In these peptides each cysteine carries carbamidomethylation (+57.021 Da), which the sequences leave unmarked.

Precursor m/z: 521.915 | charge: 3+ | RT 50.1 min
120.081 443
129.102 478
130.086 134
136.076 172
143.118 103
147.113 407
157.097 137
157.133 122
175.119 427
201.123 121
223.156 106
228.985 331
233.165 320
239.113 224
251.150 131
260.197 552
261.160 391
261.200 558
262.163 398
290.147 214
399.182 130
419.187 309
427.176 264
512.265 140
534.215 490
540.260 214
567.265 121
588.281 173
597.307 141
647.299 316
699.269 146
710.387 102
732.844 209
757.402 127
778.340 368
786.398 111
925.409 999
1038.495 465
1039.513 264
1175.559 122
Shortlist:
- VGMTHIFMIDEDR, secure, 99%
Modifications: none; Molecular formula: C67H106N18O21S2; Explained intensity: 59%; Cleavages seen: 10 of 12; Stretches of unproven order: V1-G2, M3-T4
Fragment matches: y1 (175.12) | y2 (290.15) | y3 (419.19) | y4 (534.22) | y5 (647.30) | y6 (778.34) | y7 (925.41) | y8 (1038.50) | y9 (1175.56) | y9++ (588.28) | b2 (157.10) | b7 (786.40) | a2 (129.10) | internal HI-CO (223.16) | internal IF-CO (233.17) | internal TH (239.11) | internal HI (251.15) | internal IF (261.16) | internal GMTH (427.18) | Imm-F (120.08)

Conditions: Recorded for this sample: organism: Metallosphaera javensis; material: whole cells; treatment: none (host monoculture). Digestion: trypsin. How were the spectra acquired? On Orbitrap Exploris 480, using HCD.